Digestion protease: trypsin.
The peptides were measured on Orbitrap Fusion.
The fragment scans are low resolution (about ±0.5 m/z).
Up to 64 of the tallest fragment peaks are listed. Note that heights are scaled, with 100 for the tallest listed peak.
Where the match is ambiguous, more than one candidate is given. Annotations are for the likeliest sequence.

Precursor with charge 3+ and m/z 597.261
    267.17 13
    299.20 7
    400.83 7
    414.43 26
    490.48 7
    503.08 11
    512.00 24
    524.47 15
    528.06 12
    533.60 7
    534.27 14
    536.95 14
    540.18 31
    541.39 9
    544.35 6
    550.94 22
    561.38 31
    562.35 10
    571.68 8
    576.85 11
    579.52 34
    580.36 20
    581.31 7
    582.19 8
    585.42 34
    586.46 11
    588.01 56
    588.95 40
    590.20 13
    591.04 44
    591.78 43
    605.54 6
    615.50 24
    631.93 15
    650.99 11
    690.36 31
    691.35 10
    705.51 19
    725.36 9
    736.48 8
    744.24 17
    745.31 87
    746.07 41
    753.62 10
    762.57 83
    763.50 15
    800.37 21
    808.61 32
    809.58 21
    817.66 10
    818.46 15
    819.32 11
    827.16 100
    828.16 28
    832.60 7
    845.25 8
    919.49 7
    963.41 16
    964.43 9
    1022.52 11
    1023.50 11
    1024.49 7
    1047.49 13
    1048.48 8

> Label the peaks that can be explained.
b2 at 267.17; b7 2+ at 400.83; y6 2+ at 414.43; y8 2+ at 524.47; y4-NH3 at 544.35; b9 2+ at 550.94; y4 at 561.38; y4 isotope at 562.35; y9 2+ at 588.01; b10 2+ at 615.50; y10 2+ at 631.93; b11 2+ at 650.99; y5 at 690.36; y5 isotope at 691.35; y11 2+ at 705.51; b6-H2O at 725.36; y12 2+ at 762.57; b7 at 800.37; b13 2+ at 808.61; y13 2+ at 827.16; b8 at 963.41; b8 isotope at 964.43; y8 at 1047.49; y8 isotope at 1048.48

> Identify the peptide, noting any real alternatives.
HENFSQGYHEAWER [0.99]

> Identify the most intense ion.
The ion y13 2+ gives the peak at m/z 827.16; it corresponds to the last 13 residues (ENFSQGYHEAWER), charge 2+.

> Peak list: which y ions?
y4, y5, y6, y8, y9, y10, y11, y12 and y13.

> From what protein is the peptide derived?
Retinol dehydrogenase 16 (A0A9L0T575), residues 67 to 80.